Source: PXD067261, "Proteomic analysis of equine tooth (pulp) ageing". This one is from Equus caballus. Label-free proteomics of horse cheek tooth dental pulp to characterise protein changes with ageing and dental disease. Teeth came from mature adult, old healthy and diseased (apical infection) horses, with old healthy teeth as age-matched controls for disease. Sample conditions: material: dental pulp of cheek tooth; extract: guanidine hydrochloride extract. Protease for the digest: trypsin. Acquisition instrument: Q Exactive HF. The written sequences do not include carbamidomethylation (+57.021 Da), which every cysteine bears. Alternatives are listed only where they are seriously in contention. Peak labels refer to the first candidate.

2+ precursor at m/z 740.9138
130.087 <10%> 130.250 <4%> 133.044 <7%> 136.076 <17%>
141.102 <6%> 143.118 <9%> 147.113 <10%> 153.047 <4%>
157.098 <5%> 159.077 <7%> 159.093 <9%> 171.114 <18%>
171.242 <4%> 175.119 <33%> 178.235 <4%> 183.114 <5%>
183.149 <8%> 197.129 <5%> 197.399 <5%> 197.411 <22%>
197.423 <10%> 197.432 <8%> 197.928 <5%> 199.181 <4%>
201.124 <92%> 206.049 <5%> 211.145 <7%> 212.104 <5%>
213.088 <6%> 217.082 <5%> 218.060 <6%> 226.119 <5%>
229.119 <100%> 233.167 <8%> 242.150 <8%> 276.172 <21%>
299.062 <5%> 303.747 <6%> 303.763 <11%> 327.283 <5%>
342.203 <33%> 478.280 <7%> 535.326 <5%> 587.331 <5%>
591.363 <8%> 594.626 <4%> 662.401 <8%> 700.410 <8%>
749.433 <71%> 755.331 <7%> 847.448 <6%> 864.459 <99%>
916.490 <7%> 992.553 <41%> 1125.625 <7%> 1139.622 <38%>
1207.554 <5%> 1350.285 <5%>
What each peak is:
b2: 229.119
y8: 864.459
a2: 201.124
y7: 749.433
y9: 992.553
y10: 1139.622
b3: 342.203
y1: 175.119
internal FK: 276.172
internal LG: 171.114
internal LG-CO: 143.118
internal ALG: 242.150
y6: 662.401
y5: 591.363
internal SA: 159.077
y4: 478.280
First choice: DLLFKDSALGFVR
ID confidence: firm
Alternative assignments: none found
Precursor mass error: +3.0 ppm; Share of listed intensity explained: 68%; Protein match: Lactotransferrin (LTF, O77811); Position in protein: 303-315